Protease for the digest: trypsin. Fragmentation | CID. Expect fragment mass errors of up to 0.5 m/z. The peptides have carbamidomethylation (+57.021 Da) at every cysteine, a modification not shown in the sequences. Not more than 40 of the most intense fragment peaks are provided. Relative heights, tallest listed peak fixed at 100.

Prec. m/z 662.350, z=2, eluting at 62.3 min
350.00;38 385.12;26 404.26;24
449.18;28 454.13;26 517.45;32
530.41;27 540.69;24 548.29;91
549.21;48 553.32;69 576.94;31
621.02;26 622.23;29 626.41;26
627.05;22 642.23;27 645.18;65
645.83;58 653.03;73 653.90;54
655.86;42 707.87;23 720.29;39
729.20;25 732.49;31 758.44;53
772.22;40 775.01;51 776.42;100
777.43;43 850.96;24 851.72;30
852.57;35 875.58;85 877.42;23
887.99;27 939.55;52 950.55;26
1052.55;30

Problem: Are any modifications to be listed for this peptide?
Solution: No, nothing to report.

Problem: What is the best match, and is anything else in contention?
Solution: YGEVVDIYIPR
Confidence: 0.99

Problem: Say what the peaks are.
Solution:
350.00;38[b3] 385.12;26[none] 404.26;24[none]
449.18;28[b4] 454.13;26[none] 517.45;32[none]
530.41;27[y4-H2O or b5-H2O] 540.69;24[none] 548.29;91[y4 or b5]
549.21;48[none] 553.32;69[none] 576.94;31[none]
621.02;26[none] 622.23;29[none] 626.41;26[none]
627.05;22[none] 642.23;27[none] 645.18;65[none]
645.83;58[none] 653.03;73[precursor-H2O^2+] 653.90;54[none]
655.86;42[none] 707.87;23[none] 720.29;39[none]
729.20;25[none] 732.49;31[none] 758.44;53[none]
772.22;40[none] 775.01;51[none] 776.42;100[y6]
777.43;43[y6 13C] 850.96;24[none] 851.72;30[none]
852.57;35[none] 875.58;85[y7] 877.42;23[none]
887.99;27[none] 939.55;52[b8] 950.55;26[none]
1052.55;30[b9]

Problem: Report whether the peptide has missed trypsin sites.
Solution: No, none.

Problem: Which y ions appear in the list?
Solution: y6 and y7.

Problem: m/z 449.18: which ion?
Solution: It is b4 at m/z 449.18: the first 4 residues (YGEV), charge 1+.

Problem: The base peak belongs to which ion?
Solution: The ion y6 accounts for m/z 776.42: the last 6 residues (DIYIPR), charge 1+.